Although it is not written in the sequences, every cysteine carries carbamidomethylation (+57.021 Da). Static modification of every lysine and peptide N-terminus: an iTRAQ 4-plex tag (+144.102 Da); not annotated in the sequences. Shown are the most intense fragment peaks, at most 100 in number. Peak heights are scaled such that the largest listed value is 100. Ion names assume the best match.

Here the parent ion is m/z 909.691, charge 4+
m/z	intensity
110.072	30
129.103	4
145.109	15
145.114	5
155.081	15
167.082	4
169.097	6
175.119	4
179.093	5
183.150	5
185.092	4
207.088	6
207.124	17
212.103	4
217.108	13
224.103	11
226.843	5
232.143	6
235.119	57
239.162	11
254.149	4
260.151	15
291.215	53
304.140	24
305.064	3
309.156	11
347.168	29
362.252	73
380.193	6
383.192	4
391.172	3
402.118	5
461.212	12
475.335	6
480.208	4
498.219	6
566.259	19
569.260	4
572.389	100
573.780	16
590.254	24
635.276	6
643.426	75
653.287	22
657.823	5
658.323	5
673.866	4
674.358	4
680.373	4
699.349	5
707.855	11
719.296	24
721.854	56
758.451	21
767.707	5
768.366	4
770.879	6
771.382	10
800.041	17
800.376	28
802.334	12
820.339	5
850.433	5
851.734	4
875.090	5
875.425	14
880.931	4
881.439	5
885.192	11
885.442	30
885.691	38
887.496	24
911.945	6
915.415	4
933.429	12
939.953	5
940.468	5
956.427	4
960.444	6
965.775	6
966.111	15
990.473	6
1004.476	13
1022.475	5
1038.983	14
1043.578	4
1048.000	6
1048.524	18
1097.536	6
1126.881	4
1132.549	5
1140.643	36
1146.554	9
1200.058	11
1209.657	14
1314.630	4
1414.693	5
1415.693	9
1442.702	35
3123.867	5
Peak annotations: [(110.072, "imm(H)"), (145.109, "intact tag"), (155.081, "internal-PG"), (167.082, "internal-SP-18"), (169.097, "internal-PA"), (185.092, "internal-SP"), (207.124, "internal-PH-28"), (212.103, "internal-PN"), (232.143, "b1"), (235.119, "internal-PH"), (254.149, "internal-PGV"), (291.215, "y1"), (305.064, "internal-HS(ph)"), (309.156, "internal-PPN"), (347.168, "b2"), (362.252, "y2"), (380.193, "internal-PPNA"), (383.192, "internal-PGVE"), (402.118, "internal-PHS(ph)"), (461.212, "b3"), (475.335, "y3"), (498.219, "internal-PGVED"), (566.259, "internal-PPNAGE"), (569.260, "internal-PGVEDA"), (572.389, "y4"), (573.780, "b9^2"), (590.254, "b4"), (643.426, "y5"), (657.823, "b11^2"), (658.323, "b11^2 M+1"), (673.866, "y12-98^2"), (719.296, "b5"), (721.854, "b12^2"), (758.451, "y6"), (771.382, "y13^2"), (802.334, "b6-18"), (820.339, "b6"), (885.192, "precursor-98^4"), (885.442, "precursor-98^4 M+1"), (885.691, "precursor-98^4 M+2"), (887.496, "y7"), (915.415, "b7-18"), (933.429, "b7"), (939.953, "b17^2"), (1004.476, "b18^2"), (1038.983, "b19-18^2"), (1043.578, "y9"), (1048.000, "b19^2"), (1048.524, "y20-98^2"), (1140.643, "y10"), (1146.554, "b9"), (1209.657, "y11-98"), (1314.630, "b11"), (1442.702, "b12")]
Leading candidate: SDNEETLGRPAQPPNAGESPHS(ph)PGVEDAPIAK
Estimated confidence: 0.99
Close rivals: none found
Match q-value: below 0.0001 | From protein: LIM domain and actin-binding protein 1 (Lima1, Q9ERG0) | Residues: 467-498 | Precursor neutral mass: 3634.735 Da | Residues the ladder does not order: G8-R9, P10-A11, P13-G17, P20-S22, G24-V25

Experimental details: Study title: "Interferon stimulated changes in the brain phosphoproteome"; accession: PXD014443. Derived from Mus musculus. Cleavage enzyme: trypsin. MS instrument: Q Exactive.